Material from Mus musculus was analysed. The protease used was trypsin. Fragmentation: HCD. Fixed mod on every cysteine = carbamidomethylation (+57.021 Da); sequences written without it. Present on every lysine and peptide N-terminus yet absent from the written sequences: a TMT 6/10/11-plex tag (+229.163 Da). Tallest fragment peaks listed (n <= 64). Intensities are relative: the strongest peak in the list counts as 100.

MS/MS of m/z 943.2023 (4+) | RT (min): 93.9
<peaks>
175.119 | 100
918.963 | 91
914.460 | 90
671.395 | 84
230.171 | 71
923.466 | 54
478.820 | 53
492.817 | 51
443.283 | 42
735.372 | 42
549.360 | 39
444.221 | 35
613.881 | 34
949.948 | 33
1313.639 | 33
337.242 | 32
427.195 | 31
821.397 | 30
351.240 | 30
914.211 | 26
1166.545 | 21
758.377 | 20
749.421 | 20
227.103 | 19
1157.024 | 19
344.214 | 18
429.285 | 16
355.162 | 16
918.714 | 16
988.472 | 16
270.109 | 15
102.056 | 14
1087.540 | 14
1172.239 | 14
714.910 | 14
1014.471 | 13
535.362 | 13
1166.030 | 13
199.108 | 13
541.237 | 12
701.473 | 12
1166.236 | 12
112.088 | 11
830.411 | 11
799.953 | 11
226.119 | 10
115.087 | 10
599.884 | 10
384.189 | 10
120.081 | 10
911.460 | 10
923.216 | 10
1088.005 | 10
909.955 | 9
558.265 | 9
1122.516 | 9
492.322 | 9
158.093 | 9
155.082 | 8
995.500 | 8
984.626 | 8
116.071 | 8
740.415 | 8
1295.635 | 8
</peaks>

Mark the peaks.
175.119 is y1+; 444.221 is y4+; 558.265 is y5+; 758.377 is y7+; 988.472 is y9+; 1087.540 is y10+; 1313.639 is y12+; 735.372 is y13++; 821.397 is y15++; 949.948 is y18++; 1014.471 is y19++; 1088.005 is y20++; 344.214 is b1+; 701.473 is b2+; 351.240 is b2++; 443.283 is b4++; 984.626 is b5+; 492.817 is b5++; 549.360 is b6++; 613.881 is b7++; 671.395 is b8++; 714.910 is b9++; 158.093 is y1-NH3+; 427.195 is y4-NH3+; 541.237 is y5-NH3+; 1295.635 is y12-H2O+; 1122.516 is y21-H3PO4++; 1166.030 is y22-H3PO4++; 749.421 is b10-H3PO4++; 918.714 is precursor-H3PO4++++; 155.082 is int(PG); 199.108 is int(PE-CO); 227.103 is int(PE); 270.109 is int(PGD); 102.056 is E immonium; 112.088 is R-NH3 immonium; 120.081 is F immonium; 230.171 is intact tag

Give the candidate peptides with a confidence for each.
#1 NKPSVLEDSS(ph)FEGAEGDRPEVTESINPGDR [95%]

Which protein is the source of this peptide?
Lysosomal-trafficking regulator (Lyst, P97412), residues 1495 to 1524.

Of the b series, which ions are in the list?
b1, b2, b4, b5, b6, b7, b8 and b9.

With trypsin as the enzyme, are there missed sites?
Missed sites: 0.

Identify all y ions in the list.
y1, y4, y5, y7, y9, y10, y12, y13, y15, y18, y19 and y20.